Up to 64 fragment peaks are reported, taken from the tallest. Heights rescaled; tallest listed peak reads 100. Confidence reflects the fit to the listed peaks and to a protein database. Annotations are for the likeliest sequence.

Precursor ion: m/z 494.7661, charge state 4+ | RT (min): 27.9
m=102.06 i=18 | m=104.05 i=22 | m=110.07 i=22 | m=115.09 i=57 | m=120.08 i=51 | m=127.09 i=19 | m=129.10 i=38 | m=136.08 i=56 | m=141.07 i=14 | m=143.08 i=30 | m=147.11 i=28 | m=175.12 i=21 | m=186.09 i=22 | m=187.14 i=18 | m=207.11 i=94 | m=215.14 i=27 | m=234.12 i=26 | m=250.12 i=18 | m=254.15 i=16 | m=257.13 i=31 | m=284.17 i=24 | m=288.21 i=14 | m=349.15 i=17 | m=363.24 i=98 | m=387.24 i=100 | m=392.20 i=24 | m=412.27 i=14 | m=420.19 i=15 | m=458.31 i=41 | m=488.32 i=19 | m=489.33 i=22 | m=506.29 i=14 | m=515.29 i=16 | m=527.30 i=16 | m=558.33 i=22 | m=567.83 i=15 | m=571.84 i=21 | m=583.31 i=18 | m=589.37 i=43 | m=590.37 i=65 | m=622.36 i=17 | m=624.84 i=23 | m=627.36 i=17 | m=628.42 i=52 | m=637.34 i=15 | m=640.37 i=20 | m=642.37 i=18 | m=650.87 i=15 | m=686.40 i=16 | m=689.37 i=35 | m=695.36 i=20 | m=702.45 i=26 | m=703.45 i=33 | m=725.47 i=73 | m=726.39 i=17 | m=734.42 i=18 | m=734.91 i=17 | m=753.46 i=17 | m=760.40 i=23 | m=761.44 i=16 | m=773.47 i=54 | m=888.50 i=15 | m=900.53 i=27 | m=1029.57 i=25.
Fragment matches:
y1 +K 147.11
y2 +H 284.17
y3 +K 412.27
y4 +D 527.30
y6 +LL 753.46
y7 +F 900.53
y8 +E 1029.57
y8++ 515.29
y9++ +I 571.84
y10++ +T 622.36
y11++ +G 650.87
b2 +AA 143.08
b3 +N 257.13
b4 +Y 420.19
y1-H2O 129.10
y8-H2O++ 506.29
y13-NH3++ 734.91
a2 115.09
a4 392.20
int(ANY) 349.15
imm E 102.06
imm H 110.07
imm F 120.08
imm Y 136.08
Leading candidate: AANYANAGTIEFLLDKHK
Confidence in the match: 0.99
Other candidates: none close
Calculated monoisotopic mass: 1975.0163 Da
Mass error: +9.6 ppm
Taxon: Acididesulfobacillus acetoxydans
Neutral mass: 1975.035 Da
Order taken from the database: A5-A7
Further peaks fit a co-eluting peptide: KNTLTMAPGLGLLR/3 at m/z 495.63, with y1 175.12, y4 458.31, b5 558.33, y6 628.42, b6 689.37, y7 725.47, b7 760.40

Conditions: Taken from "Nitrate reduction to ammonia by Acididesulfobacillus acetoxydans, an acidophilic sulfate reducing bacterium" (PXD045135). The biological material was derived from Acididesulfobacillus acetoxydans. Experimental condition: strain: DSM 29876; material: cells; medium: anoxic basal medium with glycerol and yeast extract; time: mid-exponential phase; treatment: nitrate as electron acceptor (20 mM nitrate). Protease: trypsin. MS instrument: Orbitrap Exploris 480 | fragmentation: HCD.